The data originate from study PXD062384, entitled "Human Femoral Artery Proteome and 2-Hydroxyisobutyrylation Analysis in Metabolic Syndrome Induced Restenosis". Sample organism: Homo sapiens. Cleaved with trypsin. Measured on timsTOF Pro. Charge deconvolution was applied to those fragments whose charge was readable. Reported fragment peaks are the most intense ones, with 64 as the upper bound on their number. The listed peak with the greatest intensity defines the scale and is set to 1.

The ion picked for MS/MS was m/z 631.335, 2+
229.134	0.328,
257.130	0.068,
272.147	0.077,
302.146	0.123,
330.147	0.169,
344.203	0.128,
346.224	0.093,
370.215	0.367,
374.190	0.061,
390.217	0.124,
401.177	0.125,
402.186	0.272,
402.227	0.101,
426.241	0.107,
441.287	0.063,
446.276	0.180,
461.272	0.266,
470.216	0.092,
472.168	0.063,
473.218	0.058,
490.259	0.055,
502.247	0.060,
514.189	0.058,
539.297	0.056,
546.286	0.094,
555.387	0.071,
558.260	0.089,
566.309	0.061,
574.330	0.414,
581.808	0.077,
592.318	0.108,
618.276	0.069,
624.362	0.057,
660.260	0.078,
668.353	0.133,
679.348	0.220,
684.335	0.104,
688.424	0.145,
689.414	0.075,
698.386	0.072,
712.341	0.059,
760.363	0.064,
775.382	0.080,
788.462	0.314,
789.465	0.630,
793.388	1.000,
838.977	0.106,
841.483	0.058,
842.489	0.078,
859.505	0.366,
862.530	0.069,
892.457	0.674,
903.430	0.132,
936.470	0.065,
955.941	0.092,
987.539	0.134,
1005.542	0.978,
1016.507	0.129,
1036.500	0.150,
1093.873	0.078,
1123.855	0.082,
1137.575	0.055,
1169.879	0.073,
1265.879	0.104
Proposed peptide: (+26)-VMLVNSMNTVK (confidence 75%)
Measured neutral mass: 1260.655 Da
Peak labels:
229.13,a2
257.13,b2
344.20,internal MLV
370.22,b3
461.27,y4
566.31,b5-17
592.32,y5
679.35,y6
775.38,y7-18
793.39,y7
892.46,y8
987.54,y9-18
1005.54,y9
1016.51,b9